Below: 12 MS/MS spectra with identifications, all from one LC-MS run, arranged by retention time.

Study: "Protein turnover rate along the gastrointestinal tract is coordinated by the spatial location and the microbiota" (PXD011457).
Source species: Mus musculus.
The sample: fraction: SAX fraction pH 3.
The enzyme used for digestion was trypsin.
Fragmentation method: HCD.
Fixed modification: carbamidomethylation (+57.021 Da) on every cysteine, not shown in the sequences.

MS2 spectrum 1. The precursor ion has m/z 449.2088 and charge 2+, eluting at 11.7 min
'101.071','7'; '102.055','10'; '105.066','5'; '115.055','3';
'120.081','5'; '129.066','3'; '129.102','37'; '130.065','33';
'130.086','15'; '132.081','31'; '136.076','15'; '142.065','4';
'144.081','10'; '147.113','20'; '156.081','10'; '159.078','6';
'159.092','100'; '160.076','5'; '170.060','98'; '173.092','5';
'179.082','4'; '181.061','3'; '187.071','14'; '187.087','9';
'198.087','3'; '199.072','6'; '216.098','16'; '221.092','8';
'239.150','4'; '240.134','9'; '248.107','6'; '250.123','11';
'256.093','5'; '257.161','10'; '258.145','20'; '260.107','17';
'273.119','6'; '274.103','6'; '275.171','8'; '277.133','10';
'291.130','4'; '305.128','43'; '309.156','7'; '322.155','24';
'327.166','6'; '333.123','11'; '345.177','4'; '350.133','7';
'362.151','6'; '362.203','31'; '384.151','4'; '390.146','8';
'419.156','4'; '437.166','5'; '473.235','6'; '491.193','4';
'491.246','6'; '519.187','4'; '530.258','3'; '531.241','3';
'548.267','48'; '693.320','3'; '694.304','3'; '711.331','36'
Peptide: WYGESQK [almost certain, 99%]
Formula: C41H56N10O13
Calculated mass: 896.4028 Da
Organism: Mus musculus
Residues the ladder does not order: none
Fragment ions: Q immonium (101.071); E immonium (102.055); y1-18 (129.102); y1-17 (130.086); Y immonium (136.076); y1 (147.113); W immonium (159.092); int(GES-18) (256.093); y2-18 (257.161); y2-17 (258.145); int(GES) (274.103); y2 (275.171); a2 (322.155); y3-17 (345.177); int(YGE) (350.133); y3 (362.203); int(YGES) (437.166); y4-18 (473.235); y4 (491.246); y5-18 (530.258); y5-17 (531.241); y5 (548.267); y6-18 (693.320); y6-17 (694.304); y6 (711.331)

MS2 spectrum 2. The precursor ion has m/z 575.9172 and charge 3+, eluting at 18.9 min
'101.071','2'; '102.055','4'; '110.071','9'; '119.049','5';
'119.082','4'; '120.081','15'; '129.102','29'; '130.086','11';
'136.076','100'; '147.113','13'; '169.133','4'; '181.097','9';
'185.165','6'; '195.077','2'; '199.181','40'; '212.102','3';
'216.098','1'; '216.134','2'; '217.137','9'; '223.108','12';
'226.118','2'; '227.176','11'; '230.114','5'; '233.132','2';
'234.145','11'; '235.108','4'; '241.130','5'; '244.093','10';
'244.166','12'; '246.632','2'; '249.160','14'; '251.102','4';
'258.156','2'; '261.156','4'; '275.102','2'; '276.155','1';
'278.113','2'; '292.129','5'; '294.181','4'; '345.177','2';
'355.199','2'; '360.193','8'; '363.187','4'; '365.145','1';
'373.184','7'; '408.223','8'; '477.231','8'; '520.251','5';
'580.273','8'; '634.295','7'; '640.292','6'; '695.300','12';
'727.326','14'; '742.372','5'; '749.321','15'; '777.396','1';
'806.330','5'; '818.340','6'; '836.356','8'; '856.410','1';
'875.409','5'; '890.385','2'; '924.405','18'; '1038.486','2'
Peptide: TRDFNDSYSYNESK [almost certain, 99%]
Formula: C73H104N20O29
Calculated mass: 1724.7278 Da
Organism: Mus musculus
Residues the ladder does not order: T1-R2
Fragment ions: E immonium (102.055); F immonium (120.081); y1-18 (129.102); y1-17 (130.086); Y immonium (136.076); y1 (147.113); int(NE-28) (216.098); y2-18 (216.134); int(SY-28) (223.108); y4-18^2+ (230.114); y2 (234.145); b2-17 (241.130); int(NE) (244.093); int(SY) (251.102); b2 (258.156); int(YN) (278.113); y3-18 (345.177); y3 (363.187); int(SYN) (365.145); b3 (373.184); y4 (477.231); b4 (520.251); b5 (634.295); y5 (640.292); y6 (727.326); b6 (749.321); b7-18 (818.340); b7 (836.356); y7 (890.385)
Further peaks fit a co-eluting peptide: IITQDGDNFK, 2+, precursor 575.79. Ions: b2 (227.176); y2 (294.181); y3 (408.223); y5 (580.273); y6 (695.300); y8 (924.405)

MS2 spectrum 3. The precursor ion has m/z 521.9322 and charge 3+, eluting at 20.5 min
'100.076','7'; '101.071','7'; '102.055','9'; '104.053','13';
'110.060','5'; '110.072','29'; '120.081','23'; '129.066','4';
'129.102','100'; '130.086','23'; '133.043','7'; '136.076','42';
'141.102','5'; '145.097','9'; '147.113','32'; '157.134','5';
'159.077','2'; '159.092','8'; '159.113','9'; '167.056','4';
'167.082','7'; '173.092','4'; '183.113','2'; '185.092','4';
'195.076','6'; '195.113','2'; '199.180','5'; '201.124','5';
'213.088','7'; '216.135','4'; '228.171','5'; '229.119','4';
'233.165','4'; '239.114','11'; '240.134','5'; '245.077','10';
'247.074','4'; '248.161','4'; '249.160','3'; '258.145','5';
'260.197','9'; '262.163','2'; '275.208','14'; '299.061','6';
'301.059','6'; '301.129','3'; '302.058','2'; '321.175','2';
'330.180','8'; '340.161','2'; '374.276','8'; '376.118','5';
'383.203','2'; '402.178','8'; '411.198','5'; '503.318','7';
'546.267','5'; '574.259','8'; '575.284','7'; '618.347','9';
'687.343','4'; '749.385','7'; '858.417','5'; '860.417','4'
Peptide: ATTHYLQMDEVKK [almost certain, 99%]
Formula: C68H110N18O22S
Calculated mass: 1562.7763 Da
Organism: Mus musculus
Residues the ladder does not order: A1-T2, T3-H4
Fragment ions: Q immonium (101.071); E immonium (102.055); M immonium (104.053); H immonium (110.072); y1-18 (129.102); y1-17 (130.086); Y immonium (136.076); a2 (145.097); y1 (147.113); b2 (173.092); y2 (275.208); int(TTH) (340.161); y3 (374.276); int(MDE) (376.118); a4 (383.203); int(THY) (402.178); b4 (411.198); y4 (503.318); a5 (546.267); b5 (574.259); y5 (618.347); b6 (687.343); y6 (749.385); y7-17 (860.417)

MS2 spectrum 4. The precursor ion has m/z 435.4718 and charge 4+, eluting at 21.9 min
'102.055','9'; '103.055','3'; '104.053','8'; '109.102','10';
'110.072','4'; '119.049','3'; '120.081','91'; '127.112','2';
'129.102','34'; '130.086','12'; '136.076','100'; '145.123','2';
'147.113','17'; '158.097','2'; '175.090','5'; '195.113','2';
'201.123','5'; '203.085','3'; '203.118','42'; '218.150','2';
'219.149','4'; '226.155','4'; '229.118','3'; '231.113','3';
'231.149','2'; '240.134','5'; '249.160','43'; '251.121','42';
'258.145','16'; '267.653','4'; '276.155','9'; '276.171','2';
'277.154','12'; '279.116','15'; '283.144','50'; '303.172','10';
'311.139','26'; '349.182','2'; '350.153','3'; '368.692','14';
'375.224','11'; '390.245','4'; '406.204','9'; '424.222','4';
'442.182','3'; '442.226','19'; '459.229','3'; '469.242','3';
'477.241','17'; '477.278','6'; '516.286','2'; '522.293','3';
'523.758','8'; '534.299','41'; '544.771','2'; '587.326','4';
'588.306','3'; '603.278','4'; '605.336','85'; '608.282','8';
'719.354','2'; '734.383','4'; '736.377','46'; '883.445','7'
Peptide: KFTENPKAGDEFVEK [highly likely, 90%]
Formula: C78H119N19O26
Calculated mass: 1737.8574 Da
Organism: Mus musculus
Residues the ladder does not order: K1-F2, T3-D10
Fragment ions: E immonium (102.055); F immonium (120.081); y1-18 (129.102); y1-17 (130.086); y1 (147.113); y2-18 (258.145); y2 (276.155); b2 (276.171); y3 (375.224); y4 (522.293); b10^2+ (544.771); b5-17 (603.278)

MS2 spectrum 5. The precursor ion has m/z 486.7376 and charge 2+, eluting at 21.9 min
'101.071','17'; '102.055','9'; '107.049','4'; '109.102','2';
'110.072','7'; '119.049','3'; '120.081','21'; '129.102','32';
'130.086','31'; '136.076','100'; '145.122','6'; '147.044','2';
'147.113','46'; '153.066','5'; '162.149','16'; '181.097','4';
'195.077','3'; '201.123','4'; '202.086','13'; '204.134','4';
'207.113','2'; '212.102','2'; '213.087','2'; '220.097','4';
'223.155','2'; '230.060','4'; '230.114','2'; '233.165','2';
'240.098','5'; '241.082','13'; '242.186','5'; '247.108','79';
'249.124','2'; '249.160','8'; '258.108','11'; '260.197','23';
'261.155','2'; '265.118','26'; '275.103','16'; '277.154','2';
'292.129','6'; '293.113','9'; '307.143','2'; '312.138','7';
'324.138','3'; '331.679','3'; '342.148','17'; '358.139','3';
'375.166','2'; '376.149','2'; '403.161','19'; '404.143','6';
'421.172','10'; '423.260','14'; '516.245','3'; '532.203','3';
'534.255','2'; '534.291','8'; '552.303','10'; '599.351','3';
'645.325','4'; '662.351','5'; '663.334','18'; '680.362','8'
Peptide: EYQEYLK [almost certain, 99%]
Formula: C45H65N9O15
Calculated mass: 971.4600 Da
Residues the ladder does not order: E1-Y2
Fragment ions: Q immonium (101.071); a1 (102.055); y1-18 (129.102); y1-17 (130.086); Y immonium (136.076); y1 (147.113); int(QE-28) (230.114); int(QE-18) (240.098); y2-18 (242.186); int(YL-28) (249.160); int(QE) (258.108); y2 (260.197); a2 (265.118); b2-18 (275.103); int(YL) (277.154); int(YQ) (292.129); b2 (293.113); y5-18^2+ (331.679); b3-18 (403.161); b3-17 (404.143); b3 (421.172); y3 (423.260); b4-18 (532.203); int(QEYL) (534.255); y4-18 (534.291); y4 (552.303); y5-18 (662.351); y5-17 (663.334); y5 (680.362)

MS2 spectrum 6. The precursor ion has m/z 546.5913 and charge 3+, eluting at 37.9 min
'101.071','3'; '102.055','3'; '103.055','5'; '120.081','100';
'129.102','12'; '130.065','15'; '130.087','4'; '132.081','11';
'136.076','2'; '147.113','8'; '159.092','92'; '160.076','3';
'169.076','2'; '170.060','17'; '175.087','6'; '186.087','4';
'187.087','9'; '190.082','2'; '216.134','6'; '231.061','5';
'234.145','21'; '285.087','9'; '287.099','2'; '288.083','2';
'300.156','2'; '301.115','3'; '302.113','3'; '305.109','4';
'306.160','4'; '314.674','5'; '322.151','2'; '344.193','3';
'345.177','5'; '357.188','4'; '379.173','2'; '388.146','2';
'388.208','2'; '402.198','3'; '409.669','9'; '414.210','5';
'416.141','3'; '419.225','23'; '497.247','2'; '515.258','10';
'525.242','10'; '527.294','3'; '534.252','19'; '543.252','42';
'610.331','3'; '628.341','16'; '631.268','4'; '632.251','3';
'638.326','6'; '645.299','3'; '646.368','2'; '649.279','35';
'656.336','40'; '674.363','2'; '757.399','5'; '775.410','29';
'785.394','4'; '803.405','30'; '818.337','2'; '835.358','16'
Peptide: EARGELFWDDGQSK [almost certain, 99%]
Formula: C71H104N20O25
Calculated mass: 1636.7481 Da
Organism: Mus musculus
Residues the ladder does not order: E1-R3, G11-Q12
Fragment ions: Q immonium (101.071); a1 (102.055); F immonium (120.081); y1-18 (129.102); y1-17 (130.087); y1 (147.113); W immonium (159.092); int(GQ) (186.087); y2-18 (216.134); int(DD) (231.061); y2 (234.145); int(DDG) (288.083); int(GEL) (300.156); int(DGQ) (301.115); int(WD) (302.113); y3-18 (344.193); y3-17 (345.177); b3 (357.188); int(DGQS) (388.146); y7-17^2+ (409.669); b4 (414.210); int(DDGQ) (416.141); y4 (419.225); a5 (515.258); b5-18 (525.242); y5 (534.252); b5 (543.252); a6 (628.341); y6-18 (631.268); y6-17 (632.251); b6-18 (638.326); y6 (649.279); b6 (656.336); a7 (775.410); b7-18 (785.394); b7 (803.405); y7-17 (818.337); y7 (835.358)

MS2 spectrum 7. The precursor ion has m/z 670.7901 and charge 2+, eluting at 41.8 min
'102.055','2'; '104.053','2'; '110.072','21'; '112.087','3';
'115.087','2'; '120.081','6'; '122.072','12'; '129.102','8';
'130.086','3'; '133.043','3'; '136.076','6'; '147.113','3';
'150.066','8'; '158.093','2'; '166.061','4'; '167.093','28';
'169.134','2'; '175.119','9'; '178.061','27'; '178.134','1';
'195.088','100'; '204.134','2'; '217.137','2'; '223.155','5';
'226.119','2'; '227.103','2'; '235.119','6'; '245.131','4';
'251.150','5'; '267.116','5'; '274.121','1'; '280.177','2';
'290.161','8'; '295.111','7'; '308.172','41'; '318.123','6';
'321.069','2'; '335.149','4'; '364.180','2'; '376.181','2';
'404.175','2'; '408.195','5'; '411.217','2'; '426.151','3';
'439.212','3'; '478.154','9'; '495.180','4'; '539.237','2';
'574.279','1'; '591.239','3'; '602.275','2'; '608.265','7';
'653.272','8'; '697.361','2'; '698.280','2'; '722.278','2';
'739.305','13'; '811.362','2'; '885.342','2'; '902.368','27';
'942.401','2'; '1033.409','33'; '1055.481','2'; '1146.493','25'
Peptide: GHLMYMLCCR [almost certain, 99%]
Formula: C55H89N17O14S4
Calculated mass: 1339.5658 Da
Organism: Mus musculus
Residues the ladder does not order: G1-H2
Fragment ions: M immonium (104.053); H immonium (110.072); R-17 immonium (112.087); C(cam) immonium (133.043); Y immonium (136.076); y1-17 (158.093); a2 (167.093); y1 (175.119); b2 (195.088); int(LM-28) (217.137); int(HL-28) (223.155); int(LM) (245.131); int(HL) (251.150); int(MY-28) (267.116); int(LC) (274.121); a3 (280.177); b3-18 (290.161); int(MY) (295.111); b3 (308.172); y2-17 (318.123); int(CC) (321.069); y2 (335.149); int(LMY) (408.195); a4 (411.217); int(MYM) (426.151); b4 (439.212); y3-17 (478.154); y3 (495.180); int(LMYM) (539.237); a5 (574.279); y4-17 (591.239); b5 (602.275); y4 (608.265); y5-17 (722.278); y5 (739.305); y6-17 (885.342); y6 (902.368); y7 (1033.409); y8 (1146.493)

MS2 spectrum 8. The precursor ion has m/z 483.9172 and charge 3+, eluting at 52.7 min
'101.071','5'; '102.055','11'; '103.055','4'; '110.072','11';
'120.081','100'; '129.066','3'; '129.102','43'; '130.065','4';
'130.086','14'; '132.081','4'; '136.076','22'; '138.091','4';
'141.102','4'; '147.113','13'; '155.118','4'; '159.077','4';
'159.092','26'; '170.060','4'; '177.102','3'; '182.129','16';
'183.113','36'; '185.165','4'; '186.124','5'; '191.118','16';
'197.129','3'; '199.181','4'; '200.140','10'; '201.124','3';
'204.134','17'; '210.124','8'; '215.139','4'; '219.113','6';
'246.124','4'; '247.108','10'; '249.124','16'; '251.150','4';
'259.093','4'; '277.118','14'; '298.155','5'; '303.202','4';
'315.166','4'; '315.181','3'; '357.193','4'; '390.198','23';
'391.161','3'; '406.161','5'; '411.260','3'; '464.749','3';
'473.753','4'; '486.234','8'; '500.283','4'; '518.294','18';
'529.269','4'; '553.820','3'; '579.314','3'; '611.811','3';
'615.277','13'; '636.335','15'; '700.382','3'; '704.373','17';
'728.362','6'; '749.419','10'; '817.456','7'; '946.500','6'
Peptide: QVFEELWKGEGK [almost certain, 99%]
Formula: C67H100N16O20
Calculated mass: 1448.7300 Da
Organism: Mus musculus
Residues the ladder does not order: Q1-V2, F3-E4, G9-E10
Fragment ions: a1 (101.071); E immonium (102.055); F immonium (120.081); y1-18 (129.102); y1-17 (130.086); y1 (147.113); W immonium (159.092); y2-18 (186.124); a2 (200.140); y2 (204.134); b2-18 (210.124); int(FE-28) (249.124); int(EE) (259.093); int(FE) (277.118); y3-18 (315.166); int(WK) (315.181); b3-18 (357.193); y4 (390.198); int(FEE) (406.161); y8-18^2+ (464.749); y8^2+ (473.753); b4-18 (486.234); y5-18 (500.283); y5 (518.294); y9-18^2+ (529.269); y10^2+ (611.811); b5-18 (615.277); y6 (704.373); b6-18 (728.362); y7 (817.456); y8 (946.500)
Further peaks fit a co-eluting peptide: AFIGFEGVK, 2+, precursor 484.27. Ions: b2 (219.113); y3 (303.202); y5 (579.314); y6 (636.335); y7 (749.419)

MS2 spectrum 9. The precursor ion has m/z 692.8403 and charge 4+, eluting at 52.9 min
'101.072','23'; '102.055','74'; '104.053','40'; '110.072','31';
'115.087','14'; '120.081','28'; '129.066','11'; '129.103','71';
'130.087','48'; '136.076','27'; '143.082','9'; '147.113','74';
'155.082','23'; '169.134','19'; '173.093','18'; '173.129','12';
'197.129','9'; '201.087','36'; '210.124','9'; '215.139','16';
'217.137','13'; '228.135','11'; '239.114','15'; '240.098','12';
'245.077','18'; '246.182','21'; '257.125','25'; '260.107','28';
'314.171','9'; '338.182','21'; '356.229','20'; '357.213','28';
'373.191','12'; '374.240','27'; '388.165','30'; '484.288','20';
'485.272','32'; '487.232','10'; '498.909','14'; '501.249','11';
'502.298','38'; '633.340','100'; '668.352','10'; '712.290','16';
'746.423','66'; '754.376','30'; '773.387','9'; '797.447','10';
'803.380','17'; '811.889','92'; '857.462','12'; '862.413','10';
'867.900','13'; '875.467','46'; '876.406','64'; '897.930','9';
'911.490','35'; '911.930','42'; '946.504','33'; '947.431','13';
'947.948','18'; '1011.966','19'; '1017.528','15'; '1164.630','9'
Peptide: AGPGMVRKNPGVGNGDDEAAELMQQVK [almost certain, 99%]
Formula: C114H190N36O40S2
Calculated mass: 2767.3381 Da
Organism: Mus musculus
Residues the ladder does not order: A1-G2, P3-K8, P10-V12, G13-N14, G15-D16
Fragment ions: a2 (101.072); E immonium (102.055); M immonium (104.053); int(AA-28) (115.087); b2 (129.066); y1-18 (129.103); y1-17 (130.087); int(AA) (143.082); y1 (147.113); int(GP) (155.082); int(EA-28) (173.093); int(EA) (201.087); int(QV) (228.135); int(DE) (245.077); y2 (246.182); int(QQ) (257.125); int(MQ) (260.107); int(AEL) (314.171); y3-18 (356.229); y3-17 (357.213); int(LMQ) (373.191); y3 (374.240); int(MQQ) (388.165); y4-18 (484.288); y4-17 (485.272); int(MQQV) (487.232); int(LMQQ) (501.249); y4 (502.298); y5 (633.340); b14^2+ (668.352); y6 (746.423); b16^2+ (754.376); b8 (797.447); b17-17^2+ (803.380); b17^2+ (811.889); y7-18 (857.462); b18-17^2+ (867.900); y7 (875.467); b18^2+ (876.406); b9 (911.490); b19^2+ (911.930); y8 (946.504); b21^2+ (1011.966); b12 (1164.630)

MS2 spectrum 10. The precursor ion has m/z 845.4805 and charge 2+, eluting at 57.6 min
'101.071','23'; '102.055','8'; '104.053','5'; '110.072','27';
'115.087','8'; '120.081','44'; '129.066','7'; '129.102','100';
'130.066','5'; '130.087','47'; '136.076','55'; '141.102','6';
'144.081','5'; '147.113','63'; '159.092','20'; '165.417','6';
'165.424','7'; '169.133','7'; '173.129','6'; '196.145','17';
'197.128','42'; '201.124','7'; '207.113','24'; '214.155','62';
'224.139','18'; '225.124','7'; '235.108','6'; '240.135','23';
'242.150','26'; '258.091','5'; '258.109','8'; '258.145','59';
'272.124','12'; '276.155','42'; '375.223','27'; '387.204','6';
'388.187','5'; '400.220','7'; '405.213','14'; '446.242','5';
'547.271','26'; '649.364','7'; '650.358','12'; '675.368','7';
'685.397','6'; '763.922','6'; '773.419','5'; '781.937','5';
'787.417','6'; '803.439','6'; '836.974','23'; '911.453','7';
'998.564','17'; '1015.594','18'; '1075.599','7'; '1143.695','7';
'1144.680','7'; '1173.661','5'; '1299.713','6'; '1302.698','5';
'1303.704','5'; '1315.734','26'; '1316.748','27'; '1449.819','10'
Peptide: QLYLERVLKGDVEK [almost certain, 99%]
Formula: C76H128N20O23
Calculated mass: 1688.9461 Da
Organism: Mus musculus
Residues the ladder does not order: Q1-L2, L4-R6, V7-L8, G10-D11
Fragment ions: a1 (101.071); E immonium (102.055); y1-18 (129.102); y1-17 (130.087); Y immonium (136.076); y1 (147.113); a2 (214.155); b2-18 (224.139); b2-17 (225.124); b2 (242.150); y2-18 (258.145); int(GDV) (272.124); y2 (276.155); y3 (375.223); b3-18 (387.204); b3-17 (388.187); int(KGDV) (400.220); b3 (405.213); y5 (547.271); b11-18^2+ (649.364); y6 (675.368); b6 (803.439); prec-17^2+ (836.974); b8-17 (998.564); b8 (1015.594); b9 (1143.695); b11 (1315.734); b11 M+1 (1316.748)

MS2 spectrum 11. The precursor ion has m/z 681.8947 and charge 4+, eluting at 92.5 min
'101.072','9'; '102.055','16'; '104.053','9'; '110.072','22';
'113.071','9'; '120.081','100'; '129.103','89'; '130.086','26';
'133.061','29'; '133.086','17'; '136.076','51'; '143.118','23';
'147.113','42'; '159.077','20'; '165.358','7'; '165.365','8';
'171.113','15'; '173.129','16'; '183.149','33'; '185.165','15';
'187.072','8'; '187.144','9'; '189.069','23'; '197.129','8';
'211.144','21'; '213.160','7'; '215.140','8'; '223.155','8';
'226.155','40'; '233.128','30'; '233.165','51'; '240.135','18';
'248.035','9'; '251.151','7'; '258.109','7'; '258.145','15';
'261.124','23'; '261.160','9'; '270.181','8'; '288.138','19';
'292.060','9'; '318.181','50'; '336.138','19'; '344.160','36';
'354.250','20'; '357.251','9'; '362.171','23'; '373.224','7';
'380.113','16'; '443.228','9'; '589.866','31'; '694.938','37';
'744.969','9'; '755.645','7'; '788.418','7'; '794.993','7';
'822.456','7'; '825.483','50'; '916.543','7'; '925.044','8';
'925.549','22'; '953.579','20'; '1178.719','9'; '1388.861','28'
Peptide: LFGMVLGSAPYTVPLPKKPVQSGPLK [highly likely, 90%]
Formula: C129H210N30O32S
Calculated mass: 2723.5448 Da
Organism: Mus musculus
Residues the ladder does not order: L1-F2, M4-A9, P10-Y11, T12-V13, P14-L15, P16-K17, P19-G23
Fragment ions: Q immonium (101.072); M immonium (104.053); F immonium (120.081); y1-18 (129.103); y1-17 (130.086); Y immonium (136.076); int(LG-28) (143.118); y1 (147.113); int(SA) (159.077); int(LG) (171.113); int(PL-28) (183.149); int(VL-28) (185.165); int(GM) (189.069); int(VP) (197.129); int(PL) (211.144); int(VL) (213.160); int(PK) (226.155); int(PY-28) (233.128); a2 (233.165); int(LGS-18) (240.135); int(LGS) (258.145); int(PY) (261.124); b2 (261.160); int(VLG) (270.181); int(GMV) (288.138); b3 (318.181); int(FGM) (336.138); int(PYT-18) (344.160); int(PKK) (354.250); y3 (357.251); int(PYT) (362.171); y11^2+ (589.866); y13^2+ (694.938); y15^2+ (794.993); b24^3+ (822.456); y8 (825.483); y17-17^2+ (916.543); y17^2+ (925.044); y9 (953.579); y11 (1178.719); y13 (1388.861)

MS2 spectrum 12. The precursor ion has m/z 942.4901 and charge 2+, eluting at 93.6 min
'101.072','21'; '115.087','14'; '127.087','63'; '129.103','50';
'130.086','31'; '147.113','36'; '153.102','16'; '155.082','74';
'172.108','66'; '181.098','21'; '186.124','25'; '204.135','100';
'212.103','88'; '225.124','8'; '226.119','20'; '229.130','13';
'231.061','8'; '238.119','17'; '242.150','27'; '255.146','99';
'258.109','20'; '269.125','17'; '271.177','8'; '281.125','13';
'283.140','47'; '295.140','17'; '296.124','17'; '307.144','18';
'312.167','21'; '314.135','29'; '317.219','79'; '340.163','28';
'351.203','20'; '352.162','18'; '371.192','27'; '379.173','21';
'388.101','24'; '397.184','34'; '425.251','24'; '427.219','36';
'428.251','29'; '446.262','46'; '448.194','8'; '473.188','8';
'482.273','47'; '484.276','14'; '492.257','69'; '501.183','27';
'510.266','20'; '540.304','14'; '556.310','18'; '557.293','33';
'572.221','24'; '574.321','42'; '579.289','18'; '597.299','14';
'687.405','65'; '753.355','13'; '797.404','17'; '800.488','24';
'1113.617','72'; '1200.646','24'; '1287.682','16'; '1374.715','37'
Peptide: GPGAGGLSSSPSEILQELGK [almost certain, 99%]
Formula: C80H134N22O30
Calculated mass: 1882.9636 Da
Organism: Mus musculus
Residues the ladder does not order: G1-P2, P11-E13
Fragment ions: Q immonium (101.072); a2 (127.087); y1-18 (129.103); y1-17 (130.086); y1 (147.113); b2 (155.082); y2-18 (186.124); y2 (204.135); b3 (212.103); int(PGA) (226.119); int(LQ) (242.150); a4 (255.146); int(QE) (258.109); b4 (283.140); int(PSE-18) (296.124); a5 (312.167); int(PSE) (314.135); y3 (317.219); b5 (340.163); int(LQE) (371.192); b6-18 (379.173); b6 (397.184); int(PSEI) (427.219); y4-18 (428.251); y4 (446.262); a7 (482.273); int(EILQ) (484.276); b7-18 (492.257); b7 (510.266); int(PSEIL) (540.304); y5-18 (556.310); y5-17 (557.293); y5 (574.321); b8-18 (579.289); b8 (597.299); y6 (687.405); b10-18 (753.355); y7 (800.488); y10 (1113.617); y11 (1200.646); y12 (1287.682); y13 (1374.715)